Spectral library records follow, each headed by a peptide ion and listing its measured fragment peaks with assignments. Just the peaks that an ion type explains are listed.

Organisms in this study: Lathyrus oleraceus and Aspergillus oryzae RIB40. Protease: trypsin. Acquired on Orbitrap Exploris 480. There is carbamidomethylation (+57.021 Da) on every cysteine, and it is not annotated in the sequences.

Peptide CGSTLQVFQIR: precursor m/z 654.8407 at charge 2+
120.081	6	immonium F
133.043	21	a1
171.077	4	ST-H2O internal
175.120	12	y1
189.088	3	ST internal
190.065	11	a2
218.059	37	b2
242.151	5	LQ internal
287.081	12	b3-H2O
288.202	9	y2
305.091	28	b3
388.128	20	b4-H2O
406.136	8	b4
416.261	14	y3
491.226	6	a5
519.221	5	b5
563.331	52	y4
630.261	3	b6-NH3
645.836	9	precursor-H2O^2+
662.400	55	y5
773.434	13	y6-NH3
790.458	100	y6
886.520	4	y7-NH3
903.542	51	y7
987.570	4	y8-NH3
1004.589	37	y8
1073.610	3	y9-H2O
1074.587	4	y9-NH3
1091.622	32	y9
1148.643	17	y10
Confidence: firm